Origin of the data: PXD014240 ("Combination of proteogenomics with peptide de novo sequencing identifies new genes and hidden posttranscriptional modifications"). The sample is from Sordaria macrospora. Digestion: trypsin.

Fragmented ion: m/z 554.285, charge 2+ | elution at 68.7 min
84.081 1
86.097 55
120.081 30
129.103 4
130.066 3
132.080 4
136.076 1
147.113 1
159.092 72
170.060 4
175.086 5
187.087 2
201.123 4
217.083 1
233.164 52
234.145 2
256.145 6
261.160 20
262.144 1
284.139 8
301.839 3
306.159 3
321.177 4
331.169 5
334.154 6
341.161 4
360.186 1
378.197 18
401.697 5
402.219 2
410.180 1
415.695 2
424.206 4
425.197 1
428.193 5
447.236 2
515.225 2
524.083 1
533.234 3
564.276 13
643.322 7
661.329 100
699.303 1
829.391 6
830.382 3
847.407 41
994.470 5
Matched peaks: y1 147.11, y2 234.15, y3 321.18, y4 378.20, y5 564.28, y6 661.33, y6 2+ 331.17, y7 847.41, y7 2+ 424.21, y8 994.47, b2 261.16, b3 447.24, y1-H2O 129.10, y4-H2O 360.19, y6-H2O 643.32, y7-H2O 829.39, y7-NH3 830.38, y7-NH3 2+ 415.70, a2 233.16, internal WP-CO 256.15, internal WP 284.14, internal FW-CO 306.16, internal FW 334.15, internal PWG 341.16, internal PWGS 428.19, internal PWGSS 515.23, imm(K-NH3) 84.08, imm(L/I) 86.10, imm(F) 120.08, imm(W) 159.09
Matches:
- IFWPWGSSK	99%
Elemental formula: C56H74N12O12; Calculated monoisotopic mass: 1106.5549 Da; Share of listed intensity explained: 92%; From protein: BTB domain-containing protein (SMACR_07310, A0A8S8ZHR1); Position in protein: 913-921; Protein's organism: Sordaria macrospora; Precursor neutral mass: 1106.555 Da; Order taken from the database: none